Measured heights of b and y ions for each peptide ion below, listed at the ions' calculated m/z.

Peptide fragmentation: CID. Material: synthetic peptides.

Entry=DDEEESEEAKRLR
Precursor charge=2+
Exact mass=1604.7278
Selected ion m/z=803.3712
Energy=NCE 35
No. | ProductMz | Height | Ion
1 | 288.203 | 3 | y(2)
2 | 386.743 | 3 | y(6)++
3 | 444.304 | 2 | y(3)
4 | 489.146 | 1 | b(4)
5 | 494.780 | 15 | y(8)++
6 | 559.302 | 14 | y(9)++
7 | 572.399 | 2 | y(4)
8 | 618.189 | 2 | b(5)
9 | 623.823 | 10 | y(10)++
10 | 643.436 | 8 | y(5)
11 | 688.344 | 100 | y(11)++
12 | 716.315 | 16 | b(12)++
13 | 745.858 | 84 | y(12)++
14 | 772.479 | 6 | y(6)
15 | 1318.539 | 2 | b(11)
16 | 1431.623 | 4 | b(12)
END

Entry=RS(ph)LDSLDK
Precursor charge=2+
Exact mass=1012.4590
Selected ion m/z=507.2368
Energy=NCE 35
No. | ProductMz | Height | Ion
1 | 147.113 | 10 | y(1)
2 | 231.632 | 3 | y(4)++
3 | 262.140 | 25 | y(2)
4 | 276.613 | 4 | b(4)++
5 | 324.107 | 12 | b(2)
6 | 345.687 | 3 | y(6)++
7 | 375.224 | 11 | y(3)
8 | 376.671 | 5 | b(6)++
9 | 429.186 | 12 | y(7)++
10 | 434.184 | 10 | b(7)++
11 | 437.191 | 5 | b(3)
12 | 462.256 | 100 | y(4)
13 | 552.218 | 42 | b(4)
14 | 577.283 | 10 | y(5)
15 | 639.250 | 11 | b(5)
16 | 690.367 | 13 | y(6)
17 | 752.334 | 12 | b(6)
18 | 857.365 | 7 | y(7)
19 | 867.361 | 37 | b(7)
END

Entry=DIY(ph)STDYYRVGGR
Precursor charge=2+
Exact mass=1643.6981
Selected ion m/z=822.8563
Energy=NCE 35
No. | ProductMz | Height | Ion
1 | 289.162 | 2 | y(3)
2 | 388.230 | 4 | y(4)
3 | 435.733 | 12 | y(7)++
4 | 472.148 | 3 | b(3)
5 | 493.246 | 2 | y(8)++
6 | 544.331 | 6 | y(5)
7 | 559.180 | 2 | b(4)
8 | 587.286 | 11 | y(10)++
9 | 660.228 | 2 | b(5)
10 | 707.395 | 5 | y(6)
11 | 708.801 | 9 | y(11)++
12 | 735.800 | 1 | b(12)++
13 | 765.343 | 30 | y(12)++
14 | 775.255 | 100 | b(6)
15 | 870.458 | 10 | y(7)
16 | 985.485 | 1 | y(8)
17 | 1101.381 | 1 | b(8)
18 | 1257.482 | 2 | b(9)
19 | 1356.551 | 3 | b(10)
20 | 1470.594 | 1 | b(12)
END

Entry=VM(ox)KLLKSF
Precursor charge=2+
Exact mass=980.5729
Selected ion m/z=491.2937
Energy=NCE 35
No. | ProductMz | Height | Ion
1 | 166.086 | 78 | y(1)
2 | 247.111 | 30 | b(2)
3 | 247.652 | 4 | y(4)++
4 | 253.118 | 49 | y(2)
5 | 365.238 | 32 | b(6)++
6 | 368.242 | 20 | y(6)++
7 | 375.206 | 15 | b(3)
8 | 381.213 | 31 | y(3)
9 | 408.754 | 59 | b(7)++
10 | 441.760 | 79 | y(7)++
11 | 494.297 | 3 | y(4)
12 | 601.374 | 45 | b(5)
13 | 607.381 | 38 | y(5)
14 | 729.469 | 42 | b(6)
15 | 735.476 | 100 | y(6)
16 | 816.501 | 9 | b(7)
17 | 882.512 | 4 | y(7)
END

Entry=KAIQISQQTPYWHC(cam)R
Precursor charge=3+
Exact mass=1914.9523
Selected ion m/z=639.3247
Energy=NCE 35
No. | ProductMz | Height | Ion
1 | 236.608 | 3 | y(3)++
2 | 313.223 | 7 | b(3)
3 | 321.203 | 2 | b(6)++
4 | 329.648 | 4 | y(4)++
5 | 335.150 | 11 | y(2)
6 | 385.232 | 2 | b(7)++
7 | 411.179 | 4 | y(5)++
8 | 441.282 | 7 | b(4)
9 | 449.261 | 5 | b(8)++
10 | 459.706 | 64 | y(6)++
11 | 472.209 | 18 | y(3)
12 | 499.785 | 19 | b(9)++
13 | 510.229 | 14 | y(7)++
14 | 548.311 | 5 | b(10)++
15 | 554.366 | 20 | b(5)
16 | 574.259 | 7 | y(8)++
17 | 629.843 | 92 | b(11)++
18 | 658.288 | 23 | y(4)
19 | 681.804 | 18 | y(10)++
20 | 722.883 | 3 | b(12)++
21 | 738.346 | 18 | y(11)++
22 | 769.457 | 11 | b(7)
23 | 791.412 | 10 | b(13)++
24 | 802.375 | 18 | y(12)++
25 | 821.351 | 12 | y(5)
26 | 858.917 | 37 | y(13)++
27 | 871.428 | 6 | b(14)++
28 | 894.436 | 66 | y(14)++
29 | 897.515 | 15 | b(8)
30 | 918.404 | 100 | y(6)
31 | 998.563 | 37 | b(9)
32 | 1019.452 | 11 | y(7)
33 | 1147.510 | 2 | y(8)
34 | 1258.679 | 3 | b(11)
END